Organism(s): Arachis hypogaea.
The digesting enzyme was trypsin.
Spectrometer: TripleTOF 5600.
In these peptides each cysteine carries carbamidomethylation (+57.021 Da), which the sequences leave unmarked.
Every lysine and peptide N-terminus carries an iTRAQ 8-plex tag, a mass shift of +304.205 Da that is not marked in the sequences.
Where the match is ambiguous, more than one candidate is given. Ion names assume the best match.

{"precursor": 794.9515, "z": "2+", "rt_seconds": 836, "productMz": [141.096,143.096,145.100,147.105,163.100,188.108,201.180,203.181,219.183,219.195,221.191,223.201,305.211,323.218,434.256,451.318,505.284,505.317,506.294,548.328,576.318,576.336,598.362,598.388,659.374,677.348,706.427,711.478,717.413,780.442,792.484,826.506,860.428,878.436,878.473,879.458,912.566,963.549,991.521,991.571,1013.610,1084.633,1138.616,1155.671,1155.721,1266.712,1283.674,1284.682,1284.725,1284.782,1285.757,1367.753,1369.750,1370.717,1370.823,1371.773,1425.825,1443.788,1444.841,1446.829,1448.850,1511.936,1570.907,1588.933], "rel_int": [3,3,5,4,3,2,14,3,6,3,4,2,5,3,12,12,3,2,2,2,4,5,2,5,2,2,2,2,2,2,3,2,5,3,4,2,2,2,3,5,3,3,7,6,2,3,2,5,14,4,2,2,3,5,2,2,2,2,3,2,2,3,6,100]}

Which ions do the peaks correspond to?
mz,ion
451.318,y1 +K
598.388,y2 +F
711.478,y3 +I
1013.610,y6 +TSN
1084.633,y7 +A
1155.671,y8 +A
434.256,b1 +E
505.284,b2 +A
576.336,b3 +A
878.436,b6 +TSN
991.521,b7 +I
1138.616,b8 +F
659.374,b4-H2O
860.428,b6-H2O
548.328,a3
963.549,a7
305.211,cleaved tag

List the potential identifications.
  EAATSNIFK | confident

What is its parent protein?
Vesicle-fusing ATPase (Ahy_B03g063224, A0A444ZWR3), residues 207 to 215; the same sequence is also encoded elsewhere (other genes: 1).

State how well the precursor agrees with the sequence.
The expected m/z is 794.9614, making the error -12.4 ppm.